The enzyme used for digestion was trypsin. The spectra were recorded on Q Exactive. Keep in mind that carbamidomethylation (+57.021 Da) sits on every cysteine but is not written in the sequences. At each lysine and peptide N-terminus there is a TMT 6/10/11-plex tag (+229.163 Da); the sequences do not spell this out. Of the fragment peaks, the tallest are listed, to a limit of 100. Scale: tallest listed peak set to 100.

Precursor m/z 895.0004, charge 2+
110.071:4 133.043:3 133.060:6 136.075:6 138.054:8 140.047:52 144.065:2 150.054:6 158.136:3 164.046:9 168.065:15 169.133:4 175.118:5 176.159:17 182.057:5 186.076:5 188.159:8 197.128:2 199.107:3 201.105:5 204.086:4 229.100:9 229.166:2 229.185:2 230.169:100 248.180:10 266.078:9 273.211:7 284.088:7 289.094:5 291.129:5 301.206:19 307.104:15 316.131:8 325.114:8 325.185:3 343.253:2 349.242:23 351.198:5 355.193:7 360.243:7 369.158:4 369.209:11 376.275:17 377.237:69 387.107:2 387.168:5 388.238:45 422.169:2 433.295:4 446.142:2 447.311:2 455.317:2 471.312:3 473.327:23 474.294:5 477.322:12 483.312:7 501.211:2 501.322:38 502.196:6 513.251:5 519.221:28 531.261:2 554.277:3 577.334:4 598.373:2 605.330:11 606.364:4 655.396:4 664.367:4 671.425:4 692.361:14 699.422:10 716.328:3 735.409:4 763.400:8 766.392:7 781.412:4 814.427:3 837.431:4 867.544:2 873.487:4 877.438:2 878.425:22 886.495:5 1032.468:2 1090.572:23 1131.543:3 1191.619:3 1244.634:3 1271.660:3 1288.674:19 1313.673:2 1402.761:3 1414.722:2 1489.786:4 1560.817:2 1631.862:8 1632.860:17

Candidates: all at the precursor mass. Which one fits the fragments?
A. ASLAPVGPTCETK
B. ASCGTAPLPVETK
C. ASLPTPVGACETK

The answer is C.

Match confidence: very strong
Fragment matches: 133.043 is immonium C(cam), 230.169 is intact tag, 273.211 is a1, 289.094 is internal GAC, 301.206 is b1, 325.185 is internal PVGA, 360.243 is a2, 376.275 is y1, 388.238 is b2, 473.327 is a3, 477.322 is y2, 483.312 is b3-H2O, 501.322 is b3, 598.373 is b4, 606.364 is y3, 671.425 is a5, 699.422 is b5, 766.392 is y4, 837.431 is y5, 1090.572 is y8, 1191.619 is y9, 1288.674 is y10